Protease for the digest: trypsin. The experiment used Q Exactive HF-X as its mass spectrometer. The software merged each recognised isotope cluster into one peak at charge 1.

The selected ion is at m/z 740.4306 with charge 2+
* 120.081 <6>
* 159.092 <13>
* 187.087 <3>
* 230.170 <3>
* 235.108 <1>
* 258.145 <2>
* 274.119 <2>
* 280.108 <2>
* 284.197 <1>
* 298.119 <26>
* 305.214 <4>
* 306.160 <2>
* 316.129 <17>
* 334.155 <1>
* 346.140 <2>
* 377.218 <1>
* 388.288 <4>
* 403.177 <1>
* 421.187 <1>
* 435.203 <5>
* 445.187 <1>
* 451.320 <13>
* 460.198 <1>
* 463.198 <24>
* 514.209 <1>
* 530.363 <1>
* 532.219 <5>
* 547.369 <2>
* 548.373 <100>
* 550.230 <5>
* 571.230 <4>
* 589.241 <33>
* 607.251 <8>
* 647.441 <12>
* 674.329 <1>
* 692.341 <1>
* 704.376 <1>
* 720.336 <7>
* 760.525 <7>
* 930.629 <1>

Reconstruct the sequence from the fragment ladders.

The precursor at m/z 740.4306, charge 2+, has a neutral mass of 1478.847 Da.

y ions in order from the C-terminus, measured from water plus a proton (19.018):
y1 451.320: +432.302 = K(+304.21)
y2 548.373: +97.053 = P
y3 647.441: +99.068 = V
y4 760.525: +113.084 = L/I
y6 930.629: +170.104 = a gap that could be A + V, or G + L/I
Whole peptide (MH+) minus the last y ion: 549.22 = a gap of unknown composition

b series from the N-terminal end, starting value H+ (1.007):
b2 316.129: +315.122 = a gap that could be E + W
b3 463.198: +147.069 = F
b4 550.230: +87.032 = S
b5 607.251: +57.021 = G
b6 720.336: +113.085 = L/I

These singly charged ions give only part of the sequence: [gap 315.122]FSGLLVPK[TMTpro]. Leu and Ile weigh the same, so both are written L.

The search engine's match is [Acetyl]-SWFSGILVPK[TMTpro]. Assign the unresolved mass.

- [Acetyl]-SW: calculated 315.122, observed 315.122
Its calculated mass is 1478.846 Da, and the precursor gives 1478.847.

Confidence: 99%
Peak assignments:
  120.081 immonium F
  159.092 immonium W
  235.108 internal FS
  258.145 internal SGI
  284.197 internal GIL
  298.119 b2-H2O
  305.214 intact tag
  306.160 internal WF-CO
  316.129 b2
  334.155 internal WF
  403.177 internal WFS-H2O
  421.187 internal WFS
  435.203 a3
  445.187 b3-H2O
  451.320 y1
  463.198 b3
  530.363 y2-H2O
  532.219 b4-H2O
  548.373 y2
  550.230 b4
  589.241 b5-H2O
  607.251 b5
  647.441 y3
  692.341 a6
  720.336 b6
  760.525 y4
  930.629 y6